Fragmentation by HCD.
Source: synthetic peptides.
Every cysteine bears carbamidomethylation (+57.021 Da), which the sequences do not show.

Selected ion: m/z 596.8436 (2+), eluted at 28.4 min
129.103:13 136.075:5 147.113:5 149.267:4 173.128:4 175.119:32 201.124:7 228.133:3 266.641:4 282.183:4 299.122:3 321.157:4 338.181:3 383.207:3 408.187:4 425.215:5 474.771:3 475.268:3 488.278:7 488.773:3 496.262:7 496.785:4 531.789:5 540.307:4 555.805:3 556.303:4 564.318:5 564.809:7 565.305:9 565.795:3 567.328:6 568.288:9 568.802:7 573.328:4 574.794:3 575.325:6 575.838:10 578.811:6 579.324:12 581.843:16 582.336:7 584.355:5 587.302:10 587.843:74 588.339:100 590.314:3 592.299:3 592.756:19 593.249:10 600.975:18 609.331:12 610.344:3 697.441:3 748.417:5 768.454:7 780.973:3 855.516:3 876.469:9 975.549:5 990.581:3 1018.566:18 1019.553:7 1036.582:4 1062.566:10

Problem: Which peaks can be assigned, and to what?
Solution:
mz,ion
175.12,y1 +R
338.18,y2 +Y
425.22,y3 +S
609.33,y5 +LA
496.79,y8++ +VQR
540.31,y9++ +S
201.12,b2 +IS
584.36,b5 +VQR
697.44,b6 +L
855.52,b8 +AS
1018.57,b9 +Y
321.16,y2-NH3
408.19,y3-NH3
592.30,y5-NH3
748.42,y6-NH3
876.47,y7-NH3
975.55,y8-NH3
488.28,y8-NH3++
1062.57,y9-NH3
531.79,y9-NH3++
282.18,b3-H2O
567.33,b5-NH3
173.13,a2
990.58,a9
587.84,precursor-H2O++
588.34,precursor-NH3++
228.13,internal-VQ
136.08,Imm-Y

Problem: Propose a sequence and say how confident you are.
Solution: ISVQRLASYR - 99%

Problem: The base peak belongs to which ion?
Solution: What appears at m/z 588.339 is precursor-NH3++, namely the whole peptide after loss of ammonia.

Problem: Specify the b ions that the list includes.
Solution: b2, b5, b6, b8 and b9.